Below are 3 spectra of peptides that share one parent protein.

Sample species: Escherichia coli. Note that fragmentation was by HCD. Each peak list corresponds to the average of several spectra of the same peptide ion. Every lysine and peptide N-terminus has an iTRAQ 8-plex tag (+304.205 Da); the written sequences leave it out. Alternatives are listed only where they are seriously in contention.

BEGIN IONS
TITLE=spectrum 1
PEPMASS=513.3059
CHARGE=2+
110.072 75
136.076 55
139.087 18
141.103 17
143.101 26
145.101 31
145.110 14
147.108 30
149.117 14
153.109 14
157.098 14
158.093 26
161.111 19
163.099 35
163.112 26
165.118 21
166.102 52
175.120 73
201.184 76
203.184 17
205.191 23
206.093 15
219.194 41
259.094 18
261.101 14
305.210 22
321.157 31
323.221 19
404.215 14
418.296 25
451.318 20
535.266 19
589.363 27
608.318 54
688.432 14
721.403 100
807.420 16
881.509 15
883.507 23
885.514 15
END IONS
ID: LGGGVYR
P(correct): 0.99
What each peak is: imm(Y) 136.076, y1-NH3 158.093, y1 175.120, whole tag 305.210, y2-NH3 321.157, b1 418.296, b4 589.363, y6 608.318, b5 688.432

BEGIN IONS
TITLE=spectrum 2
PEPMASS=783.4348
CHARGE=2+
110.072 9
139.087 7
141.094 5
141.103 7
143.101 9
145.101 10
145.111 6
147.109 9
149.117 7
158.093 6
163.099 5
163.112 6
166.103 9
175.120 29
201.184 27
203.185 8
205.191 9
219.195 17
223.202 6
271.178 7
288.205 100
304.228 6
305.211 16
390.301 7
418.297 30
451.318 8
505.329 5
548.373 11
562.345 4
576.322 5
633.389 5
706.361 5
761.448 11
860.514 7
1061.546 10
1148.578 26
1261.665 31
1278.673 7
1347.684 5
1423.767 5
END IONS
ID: LSGAQVMATDLR
P(correct): 0.99
What each peak is: y1-NH3 158.093, y1 175.120, y2-NH3 271.178, y2 288.205, whole tag 305.211, a1 390.301, b1 418.297, b2 505.329, b3 562.345, b4 633.389, y6 706.361, b5 761.448, b6 860.514, y10 1061.546, y11 1148.578, b10 1278.673

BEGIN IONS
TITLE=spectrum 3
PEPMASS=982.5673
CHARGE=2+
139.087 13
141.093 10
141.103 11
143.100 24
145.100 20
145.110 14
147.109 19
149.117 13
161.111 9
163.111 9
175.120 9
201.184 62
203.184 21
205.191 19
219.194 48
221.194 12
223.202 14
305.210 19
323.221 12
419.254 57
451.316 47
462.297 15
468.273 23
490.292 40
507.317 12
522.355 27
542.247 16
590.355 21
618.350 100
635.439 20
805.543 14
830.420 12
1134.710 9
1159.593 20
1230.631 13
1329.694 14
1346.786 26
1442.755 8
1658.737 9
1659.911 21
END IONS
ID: NAQPDTLDAVLAK
P(correct): 0.99
What each peak is: whole tag 305.210, b1 419.254, y1 451.316, a2 462.297, b2 490.292, y2 522.355, internal PDTLD 542.247, a3 590.355, b3 618.350, y3 635.439, y5 805.543, b5 830.420, y8 1134.710, b8 1159.593, b9 1230.631, b10 1329.694, y10 1346.786

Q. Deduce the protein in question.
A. UDP-N-acetylglucosamine 1-carboxyvinyltransferase (murA, P0A749).

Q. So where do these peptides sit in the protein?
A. LGGGVYR (221-227), NAQPDTLDAVLAK (253-265), LSGAQVMATDLR (360-371).

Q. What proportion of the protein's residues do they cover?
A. Covered: 32 of 419 residues = 8%.